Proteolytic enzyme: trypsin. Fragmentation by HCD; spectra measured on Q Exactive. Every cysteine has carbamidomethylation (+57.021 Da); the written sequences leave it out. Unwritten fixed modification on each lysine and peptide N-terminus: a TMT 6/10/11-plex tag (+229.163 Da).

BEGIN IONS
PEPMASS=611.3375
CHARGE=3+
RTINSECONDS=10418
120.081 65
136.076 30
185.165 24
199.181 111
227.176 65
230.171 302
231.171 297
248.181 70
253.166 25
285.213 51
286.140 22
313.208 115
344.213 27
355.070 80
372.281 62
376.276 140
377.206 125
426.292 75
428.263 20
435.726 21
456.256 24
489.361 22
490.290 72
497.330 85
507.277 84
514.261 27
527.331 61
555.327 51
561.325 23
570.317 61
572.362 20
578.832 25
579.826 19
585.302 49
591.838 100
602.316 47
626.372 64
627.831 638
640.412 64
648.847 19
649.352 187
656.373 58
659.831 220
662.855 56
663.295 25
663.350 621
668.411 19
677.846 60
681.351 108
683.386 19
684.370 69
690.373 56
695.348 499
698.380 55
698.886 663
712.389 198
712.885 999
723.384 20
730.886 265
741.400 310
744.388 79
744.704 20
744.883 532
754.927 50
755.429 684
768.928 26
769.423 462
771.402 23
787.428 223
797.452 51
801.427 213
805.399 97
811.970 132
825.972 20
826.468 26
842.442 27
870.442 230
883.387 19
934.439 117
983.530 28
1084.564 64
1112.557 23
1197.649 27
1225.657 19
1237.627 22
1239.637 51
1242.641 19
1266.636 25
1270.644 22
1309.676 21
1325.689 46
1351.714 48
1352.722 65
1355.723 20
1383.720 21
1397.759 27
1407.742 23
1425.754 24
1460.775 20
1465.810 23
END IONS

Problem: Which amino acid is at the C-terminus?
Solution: Valine (V).

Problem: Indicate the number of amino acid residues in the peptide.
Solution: A total of 14 residues.

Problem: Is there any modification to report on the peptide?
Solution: Yes, this peptide carries oxidation on M1.

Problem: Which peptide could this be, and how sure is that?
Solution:
1. M[+15.9949]LAEDELRDAVLLV | near certain, 99%

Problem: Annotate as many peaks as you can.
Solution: y(2) 231.171, b(1) 377.206, b(2) 490.290, b(3) 561.325, b(4) 690.373, b(5) 805.399, b(6) 934.439, b(8)++ 602.316, b(9)++ 659.831, b(10)++ 695.348, b(11)++ 744.883, b(12)++ 801.427, y(11)-NH3++ 627.831, y(12)-NH3 1325.689, y(12)-H2O++ 662.855, y(12)-NH3++ 663.350, b(2)-CH4SO 426.292, b(3)-CH4SO 497.330, b(4)-CH4SO 626.372, b(5)-CH4SO 741.400, b(6)-CH4SO 870.442, b(7)-CH4SO 983.530, DAV internal 286.140, LRDA internal 456.256, DELR internal 514.261, intact tag 230.171

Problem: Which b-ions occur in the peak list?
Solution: b1, b2, b3, b4, b5, b6, b8, b9, b10, b11 and b12.

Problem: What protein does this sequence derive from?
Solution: ADP-ribosylation factor 1 (ARF1, P84077), residues 110 to 123 (shared; other genes: 1).